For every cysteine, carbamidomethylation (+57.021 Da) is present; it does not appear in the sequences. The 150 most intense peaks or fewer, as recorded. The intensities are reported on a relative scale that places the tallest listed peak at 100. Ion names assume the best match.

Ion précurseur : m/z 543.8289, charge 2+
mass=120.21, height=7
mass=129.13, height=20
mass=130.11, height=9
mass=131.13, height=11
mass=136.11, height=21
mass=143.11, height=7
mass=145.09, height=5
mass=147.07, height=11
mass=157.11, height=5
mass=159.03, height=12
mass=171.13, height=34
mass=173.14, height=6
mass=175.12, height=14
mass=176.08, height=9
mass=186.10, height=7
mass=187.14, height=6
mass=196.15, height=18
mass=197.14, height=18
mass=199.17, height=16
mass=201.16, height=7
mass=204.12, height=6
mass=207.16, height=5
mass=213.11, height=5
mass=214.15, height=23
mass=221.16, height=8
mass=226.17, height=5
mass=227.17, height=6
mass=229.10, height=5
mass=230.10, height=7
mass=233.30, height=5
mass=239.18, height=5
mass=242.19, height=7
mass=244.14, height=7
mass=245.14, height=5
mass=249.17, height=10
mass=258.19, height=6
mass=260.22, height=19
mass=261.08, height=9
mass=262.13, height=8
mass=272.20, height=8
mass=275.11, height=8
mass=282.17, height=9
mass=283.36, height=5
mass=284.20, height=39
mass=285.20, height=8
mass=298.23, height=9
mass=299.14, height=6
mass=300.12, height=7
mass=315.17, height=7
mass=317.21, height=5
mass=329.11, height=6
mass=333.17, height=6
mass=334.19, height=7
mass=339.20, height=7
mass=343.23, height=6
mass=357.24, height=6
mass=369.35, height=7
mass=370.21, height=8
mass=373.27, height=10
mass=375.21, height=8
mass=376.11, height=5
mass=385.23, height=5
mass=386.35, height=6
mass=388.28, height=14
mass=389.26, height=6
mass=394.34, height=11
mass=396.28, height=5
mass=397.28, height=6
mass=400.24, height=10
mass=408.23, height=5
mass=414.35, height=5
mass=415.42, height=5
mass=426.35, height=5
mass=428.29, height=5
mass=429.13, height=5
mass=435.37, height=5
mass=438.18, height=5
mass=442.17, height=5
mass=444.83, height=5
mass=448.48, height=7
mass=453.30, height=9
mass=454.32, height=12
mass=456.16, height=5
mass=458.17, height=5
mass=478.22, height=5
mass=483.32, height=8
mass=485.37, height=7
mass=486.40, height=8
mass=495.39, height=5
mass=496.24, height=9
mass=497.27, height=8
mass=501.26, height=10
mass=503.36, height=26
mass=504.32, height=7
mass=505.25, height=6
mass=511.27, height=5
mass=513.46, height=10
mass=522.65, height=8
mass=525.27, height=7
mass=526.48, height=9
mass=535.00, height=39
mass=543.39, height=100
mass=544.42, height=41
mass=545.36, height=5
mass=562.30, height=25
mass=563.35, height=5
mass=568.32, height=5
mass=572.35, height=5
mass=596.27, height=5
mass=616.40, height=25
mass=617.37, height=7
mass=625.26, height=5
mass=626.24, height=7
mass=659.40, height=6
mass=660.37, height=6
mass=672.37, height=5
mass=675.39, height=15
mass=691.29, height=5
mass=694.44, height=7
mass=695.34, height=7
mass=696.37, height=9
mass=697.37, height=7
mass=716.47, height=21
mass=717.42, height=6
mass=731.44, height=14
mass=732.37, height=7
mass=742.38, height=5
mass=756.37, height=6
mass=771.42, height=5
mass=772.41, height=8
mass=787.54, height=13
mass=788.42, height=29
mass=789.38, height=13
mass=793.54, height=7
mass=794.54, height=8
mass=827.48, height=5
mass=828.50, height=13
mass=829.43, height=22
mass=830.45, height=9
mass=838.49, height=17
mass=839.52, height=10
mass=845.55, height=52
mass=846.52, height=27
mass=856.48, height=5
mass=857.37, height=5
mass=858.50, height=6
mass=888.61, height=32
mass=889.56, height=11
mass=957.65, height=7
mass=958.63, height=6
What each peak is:
129.13: y1-18
147.07: y1
214.15: a2
242.19: b2
260.22: y2
339.20: b3-17
388.28: y3
503.36: y4
504.32: y4 M+1
535.00: precursor-18^2+
731.44: y6
732.37: y6 M+1
827.48: b7
845.55: y7
846.52: y7 M+1
Peptide: KLNLDN(deam)KIK (0.85) / KLN(deam)LDNKIK (0.05)
Chemical formula: C48H87N13O15
Calculated mass: 1085.6445 Da
Precursor error: -1.1 ppm
Matched intensity: 18%
Precursor neutral mass: 1085.643 Da

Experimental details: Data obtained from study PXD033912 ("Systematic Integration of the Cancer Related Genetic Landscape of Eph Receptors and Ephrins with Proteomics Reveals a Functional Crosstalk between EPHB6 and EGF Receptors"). Sample from Homo sapiens. Experimental condition: strain: HEK293 Flp-In T-REx; material: cells; extract: streptavidin pulldown (BioID). Tandem mass spectra were obtained on Orbitrap Fusion. Fragment masses are of low resolution, good to about 0.5 m/z.